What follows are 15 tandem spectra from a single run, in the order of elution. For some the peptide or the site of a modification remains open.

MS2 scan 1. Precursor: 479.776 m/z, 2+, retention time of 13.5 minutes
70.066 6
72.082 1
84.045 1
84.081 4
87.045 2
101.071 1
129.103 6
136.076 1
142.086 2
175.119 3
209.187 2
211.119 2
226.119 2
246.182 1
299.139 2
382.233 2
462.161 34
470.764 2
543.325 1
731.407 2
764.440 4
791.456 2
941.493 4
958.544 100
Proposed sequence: ARTSPVTAR
Match probability: 90%
Elemental formula: C39H71N15O13; Monoisotopic mass: 957.5356 Da; Matched intensity: 62%
Peak identities:
prec 958.544
immonium P 70.066
y1 175.119
y7 731.407
prec-H2O++ 470.764
b2-NH3 211.119
y5 543.325
immonium V 72.082

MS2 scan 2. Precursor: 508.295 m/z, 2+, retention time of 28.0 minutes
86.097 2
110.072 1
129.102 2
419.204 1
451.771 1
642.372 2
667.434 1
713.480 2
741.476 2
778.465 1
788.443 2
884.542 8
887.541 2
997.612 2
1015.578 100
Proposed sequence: ARAIVRQAM
Match probability: 90%
Elemental formula: C42H78N16O11S; Monoisotopic mass: 1014.5757 Da; Matched intensity: 82%
Peak identities:
prec 1015.578
y7 788.443
immonium L/I 86.097
b7-NH3 778.465
b6 667.434

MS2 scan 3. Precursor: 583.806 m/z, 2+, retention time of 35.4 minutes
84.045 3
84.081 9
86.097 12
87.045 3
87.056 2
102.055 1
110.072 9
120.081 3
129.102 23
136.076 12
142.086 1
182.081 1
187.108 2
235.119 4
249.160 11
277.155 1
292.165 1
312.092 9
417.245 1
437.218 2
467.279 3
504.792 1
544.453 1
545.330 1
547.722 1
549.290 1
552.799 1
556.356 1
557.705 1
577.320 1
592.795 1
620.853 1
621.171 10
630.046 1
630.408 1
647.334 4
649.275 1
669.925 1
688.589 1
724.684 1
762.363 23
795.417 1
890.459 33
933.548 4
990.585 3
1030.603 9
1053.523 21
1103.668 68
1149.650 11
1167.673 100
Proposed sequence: IYKDTEERL
Match probability: 99%
Elemental formula: C51H83N13O18; Monoisotopic mass: 1165.5979 Da; Matched intensity: 32%
Peak identities:
y7 890.459
y6 762.363
y8 1053.523
immonium L/I 86.097
immonium Y 136.076
a2 249.160
immonium K-NH3 84.081
y5 647.334
immonium E-H2O 84.045
y7-NH3++ 437.218
y3 417.245
immonium E 102.055
b2 277.155

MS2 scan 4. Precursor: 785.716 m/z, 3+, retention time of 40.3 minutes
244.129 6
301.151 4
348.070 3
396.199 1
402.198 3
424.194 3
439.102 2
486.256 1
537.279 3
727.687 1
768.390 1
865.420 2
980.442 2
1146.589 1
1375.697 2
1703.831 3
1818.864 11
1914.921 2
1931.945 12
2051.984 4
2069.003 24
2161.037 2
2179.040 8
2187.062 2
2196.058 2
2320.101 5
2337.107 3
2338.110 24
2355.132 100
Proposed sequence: SAQHLDNVDQTGPKAWKGSTTN
Match probability: 90%
Elemental formula: C99H155N31O36; Monoisotopic mass: 2354.1251 Da; Matched intensity: 75%
Peak identities:
prec 2355.132
y19 2069.003
y18 1931.945
y17 1818.864
y20-H2O 2179.040
y19-NH3 2051.984
y16 1703.831
b5 537.279
b4 424.194
y18-NH3 1914.921
b9 980.442
b8 865.420
y13 1375.697
a4 396.199
y11 1146.589

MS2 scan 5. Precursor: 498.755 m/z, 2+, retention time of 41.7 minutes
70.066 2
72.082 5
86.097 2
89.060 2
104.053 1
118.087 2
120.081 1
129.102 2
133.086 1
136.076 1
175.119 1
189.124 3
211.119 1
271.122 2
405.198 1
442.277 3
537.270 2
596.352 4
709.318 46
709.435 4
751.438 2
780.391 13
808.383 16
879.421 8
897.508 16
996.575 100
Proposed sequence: GRWHGDVAV
Match probability: 99%
Elemental formula: C44H65N15O12; Monoisotopic mass: 995.4937 Da; Matched intensity: 39%
Peak identities:
b6 709.318
b7 808.383
a7 780.391
b8 879.421
immonium V 72.082
y2 189.124
y1 118.087
b4 537.270

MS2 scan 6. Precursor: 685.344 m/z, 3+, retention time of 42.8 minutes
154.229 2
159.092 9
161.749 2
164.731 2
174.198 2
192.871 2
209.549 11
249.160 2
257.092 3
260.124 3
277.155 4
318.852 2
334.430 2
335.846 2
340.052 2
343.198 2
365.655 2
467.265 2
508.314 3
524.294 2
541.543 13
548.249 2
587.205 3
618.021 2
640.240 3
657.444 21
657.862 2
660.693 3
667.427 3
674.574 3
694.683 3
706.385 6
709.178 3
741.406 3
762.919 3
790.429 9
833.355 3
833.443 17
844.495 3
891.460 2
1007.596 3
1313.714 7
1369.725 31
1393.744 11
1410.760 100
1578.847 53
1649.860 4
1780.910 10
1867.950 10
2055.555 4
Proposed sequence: WSDSPAPPGPQAGPPSRPPR
Match probability: 90%
Elemental formula: C91H136N28O27; Monoisotopic mass: 2053.0130 Da; Matched intensity: 55%
Peak identities:
y14 1410.760
y16 1578.847
y17++ 833.443
y14-NH3 1393.744
y18 1780.910
y19 1867.950
immonium W 159.092
y13 1313.714
y15++ 741.406

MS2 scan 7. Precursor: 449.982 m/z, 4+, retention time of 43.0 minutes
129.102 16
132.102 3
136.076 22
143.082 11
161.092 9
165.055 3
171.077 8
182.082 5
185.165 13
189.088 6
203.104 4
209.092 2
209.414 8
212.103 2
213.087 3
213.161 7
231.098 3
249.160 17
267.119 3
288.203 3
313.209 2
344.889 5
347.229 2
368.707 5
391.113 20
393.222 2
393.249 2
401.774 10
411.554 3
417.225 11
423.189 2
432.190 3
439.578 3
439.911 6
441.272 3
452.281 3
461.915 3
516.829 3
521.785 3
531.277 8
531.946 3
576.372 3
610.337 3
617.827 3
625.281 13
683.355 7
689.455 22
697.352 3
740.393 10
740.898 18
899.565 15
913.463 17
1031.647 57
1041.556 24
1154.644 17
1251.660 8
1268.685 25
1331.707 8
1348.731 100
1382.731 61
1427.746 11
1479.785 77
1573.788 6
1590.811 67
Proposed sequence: STEPNNLKARNSFRY
Match probability: 99%
Elemental formula: C77H121N25O25; Monoisotopic mass: 1795.8965 Da; Matched intensity: 48%
Peak identities:
y12 1479.785
y13-H2O 1590.811
y11 1382.731
y10 1268.685
y8 1041.556
immonium Y 136.076
y12++ M+1 740.898
y7 913.463
y9 1154.644
y12++ 740.393
a2 161.092
y10-NH3 1251.660
b2-H2O 171.077
y11-NH3++ 683.355
b2 189.088
y1 182.082
int. TE-CO 203.104
int. TE-H2O 213.087
int. TE 231.098
int. PN 212.103

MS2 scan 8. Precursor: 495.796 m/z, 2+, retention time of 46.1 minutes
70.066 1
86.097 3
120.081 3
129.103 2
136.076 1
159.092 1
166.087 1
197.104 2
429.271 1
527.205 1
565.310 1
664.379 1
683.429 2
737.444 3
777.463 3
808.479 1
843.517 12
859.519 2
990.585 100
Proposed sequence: GRLVTRAAF
Match probability: 90%
Elemental formula: C44H75N15O11; Monoisotopic mass: 989.5770 Da; Matched intensity: 85%
Peak identities:
prec 990.585
y7 777.463
immonium L/I 86.097
b7-NH3 737.444
immonium F 120.081
b2-NH3 197.104
b6 683.429
y6 664.379
b8-NH3 808.479
y1 166.087
y5 565.310

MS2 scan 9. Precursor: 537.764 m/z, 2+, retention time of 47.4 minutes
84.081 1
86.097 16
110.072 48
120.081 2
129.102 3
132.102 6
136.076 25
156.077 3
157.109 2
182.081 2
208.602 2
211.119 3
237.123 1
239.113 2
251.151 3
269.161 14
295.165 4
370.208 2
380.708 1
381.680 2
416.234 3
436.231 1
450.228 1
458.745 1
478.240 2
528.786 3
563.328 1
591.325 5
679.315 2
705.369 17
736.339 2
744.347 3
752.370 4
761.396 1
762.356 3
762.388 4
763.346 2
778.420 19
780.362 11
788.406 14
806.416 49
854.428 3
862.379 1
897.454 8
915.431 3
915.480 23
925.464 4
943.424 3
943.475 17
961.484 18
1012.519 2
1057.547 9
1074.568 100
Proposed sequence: QRYSGSTYL
Match probability: 90%
Elemental formula: C47H71N13O16; Monoisotopic mass: 1073.5142 Da; Matched intensity: 17%
Peak identities:
immonium Y 136.076
immonium L/I 86.097
b7 780.362
y1 132.102
y2 295.165
a7 752.370
b8 943.424
b7-H2O 762.356
a8 915.431
b6 679.315
b7-H2O++ 381.680
Probably co-isolated: RYASINTHL [z=2] - y2 269.161, y3 370.208, b4 478.240, b5 591.325, b6 705.369, b7 806.416, b8 943.475

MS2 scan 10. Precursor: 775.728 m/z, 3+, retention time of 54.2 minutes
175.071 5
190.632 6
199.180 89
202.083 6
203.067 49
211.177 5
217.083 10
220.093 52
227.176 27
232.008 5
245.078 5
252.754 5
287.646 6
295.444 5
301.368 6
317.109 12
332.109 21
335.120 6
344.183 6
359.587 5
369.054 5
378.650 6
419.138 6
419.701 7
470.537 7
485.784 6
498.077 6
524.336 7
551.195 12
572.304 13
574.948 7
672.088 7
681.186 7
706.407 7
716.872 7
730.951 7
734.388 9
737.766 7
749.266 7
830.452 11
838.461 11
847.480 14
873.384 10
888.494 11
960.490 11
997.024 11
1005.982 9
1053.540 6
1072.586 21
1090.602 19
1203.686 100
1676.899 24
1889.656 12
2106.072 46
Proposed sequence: LIQQNHIGSVIKQTDVSEDSN
Match probability: 90%
Elemental formula: C97H161N29O37; Monoisotopic mass: 2324.1608 Da; Matched intensity: 68%
Peak identities:
b11 1203.686
a2 199.180
y2 220.093
y2-NH3 203.067
b19 2106.072
b2 227.176
b10-H2O 1072.586
int. SED 332.109
b10 1090.602
b7 847.480
y5 551.195
y3-H2O 317.109
b7-NH3 830.452
b15++ 838.461
int. TD 217.083
b6 734.388
int. SEDS 419.138
y3 335.120
b19++ 1053.540
y2-H2O 202.083
int. ED 245.078

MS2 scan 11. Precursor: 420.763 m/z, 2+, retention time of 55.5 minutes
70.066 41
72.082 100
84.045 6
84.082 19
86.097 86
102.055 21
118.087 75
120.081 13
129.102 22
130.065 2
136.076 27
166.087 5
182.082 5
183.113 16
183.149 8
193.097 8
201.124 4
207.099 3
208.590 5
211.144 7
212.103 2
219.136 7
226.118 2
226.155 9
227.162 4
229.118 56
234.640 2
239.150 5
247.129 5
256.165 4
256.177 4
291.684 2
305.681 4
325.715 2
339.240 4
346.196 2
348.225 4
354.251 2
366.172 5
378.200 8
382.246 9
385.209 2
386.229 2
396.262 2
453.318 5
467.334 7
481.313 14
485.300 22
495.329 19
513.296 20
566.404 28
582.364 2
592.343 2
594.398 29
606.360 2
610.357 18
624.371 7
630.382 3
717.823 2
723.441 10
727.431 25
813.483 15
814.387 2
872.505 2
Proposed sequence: LPKGVVEV
Match probability: 99%
Elemental formula: C39H69N9O11; Monoisotopic mass: 839.5117 Da; Matched intensity: 72%
Peak identities:
immonium V 72.082
immonium L/I 86.097
y1 118.087
y2-H2O 229.118
immonium P 70.066
b6 594.398
a6 566.404
y7 727.431
immonium E 102.055
immonium K-NH3 84.082
b5 495.329
int. PKGVVE 610.357
int. PKGVV 481.313
b7 723.441
int. PKGV 382.246
int. PK 226.155
a2 183.149
b2 211.144
a5 467.334
immonium E-H2O 84.045
y2 247.129
b3 339.240
int. GVV 256.165
y6 630.382
b4 396.262
int. GVVE 385.209
y3 346.196

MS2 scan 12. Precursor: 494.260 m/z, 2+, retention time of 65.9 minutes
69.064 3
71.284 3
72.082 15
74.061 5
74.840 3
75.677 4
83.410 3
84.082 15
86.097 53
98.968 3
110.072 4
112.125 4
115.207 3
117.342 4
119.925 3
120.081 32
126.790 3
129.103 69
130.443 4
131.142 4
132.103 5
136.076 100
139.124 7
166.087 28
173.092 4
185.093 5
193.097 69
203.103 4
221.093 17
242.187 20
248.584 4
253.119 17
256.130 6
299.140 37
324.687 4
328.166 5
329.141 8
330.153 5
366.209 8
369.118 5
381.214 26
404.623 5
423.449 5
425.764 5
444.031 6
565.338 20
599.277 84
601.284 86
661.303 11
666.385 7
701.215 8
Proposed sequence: GYTTALKSF
Match probability: 99%
Elemental formula: C46H70N10O14; Monoisotopic mass: 986.5073 Da; Matched intensity: 50%
Peak identities:
immonium Y 136.076
a2 193.097
immonium L/I 86.097
immonium F 120.081
y1 166.087
y3 381.214
int. LK 242.187
y5 565.338
b2 221.093
y2 253.119
immonium K-NH3 84.082
y6 666.385
int. TT-H2O 185.093
immonium T 74.061
y6-H2O++ 324.687
int. TA 173.092
int. TT 203.103

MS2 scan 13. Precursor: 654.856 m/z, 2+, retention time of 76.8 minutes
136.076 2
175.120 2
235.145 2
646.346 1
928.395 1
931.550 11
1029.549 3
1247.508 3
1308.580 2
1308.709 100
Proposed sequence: YVDWIRSTLR
Match probability: 60%
Peak identities:
prec 1308.709
y7 931.550
y8-NH3 1029.549
a2 235.145
immonium Y 136.076
y1 175.120
prec-NH3++ 646.346

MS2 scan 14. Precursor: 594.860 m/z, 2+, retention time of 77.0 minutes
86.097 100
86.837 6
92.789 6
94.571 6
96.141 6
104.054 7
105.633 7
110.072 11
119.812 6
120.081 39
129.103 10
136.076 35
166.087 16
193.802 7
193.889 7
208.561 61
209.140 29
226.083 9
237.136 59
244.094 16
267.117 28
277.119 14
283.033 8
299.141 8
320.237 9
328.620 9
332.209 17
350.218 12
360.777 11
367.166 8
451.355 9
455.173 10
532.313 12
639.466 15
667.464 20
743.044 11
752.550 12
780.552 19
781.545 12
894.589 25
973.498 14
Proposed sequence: KRVAVILNEF
Match probability: 90%
Elemental formula: C55H93N15O14; Monoisotopic mass: 1187.7026 Da; Matched intensity: 36%
Peak identities:
immonium L/I 86.097
immonium F 120.081
b8 894.589
b6 667.464
b7 780.552
y1 166.087
a6 639.466
y2-H2O 277.119
a7 752.550

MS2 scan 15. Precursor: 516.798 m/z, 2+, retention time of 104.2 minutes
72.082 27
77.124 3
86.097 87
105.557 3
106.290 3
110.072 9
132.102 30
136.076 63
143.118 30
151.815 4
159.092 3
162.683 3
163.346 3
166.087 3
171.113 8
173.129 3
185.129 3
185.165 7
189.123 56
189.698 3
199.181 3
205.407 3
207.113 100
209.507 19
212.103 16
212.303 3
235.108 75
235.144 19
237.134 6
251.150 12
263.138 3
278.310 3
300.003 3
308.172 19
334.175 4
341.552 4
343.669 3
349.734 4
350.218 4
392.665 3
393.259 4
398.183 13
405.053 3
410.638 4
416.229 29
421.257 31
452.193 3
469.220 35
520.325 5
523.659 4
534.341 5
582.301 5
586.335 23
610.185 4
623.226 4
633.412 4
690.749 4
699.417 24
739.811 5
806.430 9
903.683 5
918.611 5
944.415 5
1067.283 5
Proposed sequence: AYVIAVHLF
Match probability: 95%
Elemental formula: C52H77N11O11; Monoisotopic mass: 1031.5804 Da; Matched intensity: 65%
Peak identities:
a2 207.113
immonium L/I 86.097
b2 235.108
immonium Y 136.076
int. IAVH 421.257
int. AV-CO 143.118
y3 416.229
immonium V 72.082
y6 699.417
y5 586.335
int. AVH 308.172
int. YV-CO 235.144
int. HL 251.150
immonium H 110.072
int. AV 171.113
int. VH 237.134
b3 334.175
y6++ 350.218
y1 166.087
int. YV 263.138
int. IA 185.129

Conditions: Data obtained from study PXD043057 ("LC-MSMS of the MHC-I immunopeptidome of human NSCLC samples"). The sample comes from Homo sapiens. Sample conditions: material: lung tumor tissue; clinical group: non-small cell lung carcinoma; extract: MHC class I immunoprecipitation (W6/32), eluted peptides. Measurement was carried out with no protease digestion. Mass spectrometer used: orbitrap.